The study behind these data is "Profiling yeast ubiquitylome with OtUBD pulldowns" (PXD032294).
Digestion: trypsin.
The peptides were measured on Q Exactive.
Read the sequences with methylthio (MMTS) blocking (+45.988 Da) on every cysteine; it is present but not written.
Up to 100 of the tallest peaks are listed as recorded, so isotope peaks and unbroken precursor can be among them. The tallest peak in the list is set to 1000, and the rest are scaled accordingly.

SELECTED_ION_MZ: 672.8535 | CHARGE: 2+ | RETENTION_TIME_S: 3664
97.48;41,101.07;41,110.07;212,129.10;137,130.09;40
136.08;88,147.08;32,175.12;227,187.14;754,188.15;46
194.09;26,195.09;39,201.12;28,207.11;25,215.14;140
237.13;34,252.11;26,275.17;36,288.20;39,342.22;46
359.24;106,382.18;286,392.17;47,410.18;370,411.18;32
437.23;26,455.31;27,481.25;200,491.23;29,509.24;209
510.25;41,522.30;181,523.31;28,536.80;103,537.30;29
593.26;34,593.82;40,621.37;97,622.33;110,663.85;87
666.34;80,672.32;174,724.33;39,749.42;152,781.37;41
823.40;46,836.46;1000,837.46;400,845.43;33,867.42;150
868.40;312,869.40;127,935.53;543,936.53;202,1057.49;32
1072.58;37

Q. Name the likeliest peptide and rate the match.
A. TGGGHVSQVYAIR
Reliability: firm

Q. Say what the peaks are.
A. 175.12 [y1], 288.20 [y2], 359.24 [y3], 522.30 [y4], 621.37 [y5], 749.42 [y6], 836.46 [y7], 935.53 [y8], 1072.58 [y9], 536.80 [y9^2], 593.82 [y11^2], 622.33 [y12^2], 410.18 [b5], 509.24 [b6], 724.33 [b8], 823.40 [b9], 1057.49 [b11], 392.17 [b5-H2O], 491.23 [b6-H2O], 382.18 [a5], 481.25 [a6], 663.85 [precursor-H2O^2], 195.09 [int(GH)], 237.13 [int(HV)], 252.11 [int(GGH)], 101.07 [imm(Q)], 110.07 [imm(H)], 136.08 [imm(Y)], 411.18 [b5+i], 510.25 [b6+i], 523.31 [y4+i], 537.30 [y9^2+i], 837.46 [y7+i], 936.53 [y8+i]

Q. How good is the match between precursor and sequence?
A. Taking 672.8546 as the calculated m/z, the error equals -1.6 ppm.

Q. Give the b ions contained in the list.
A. b5, b6, b8, b9 and b11.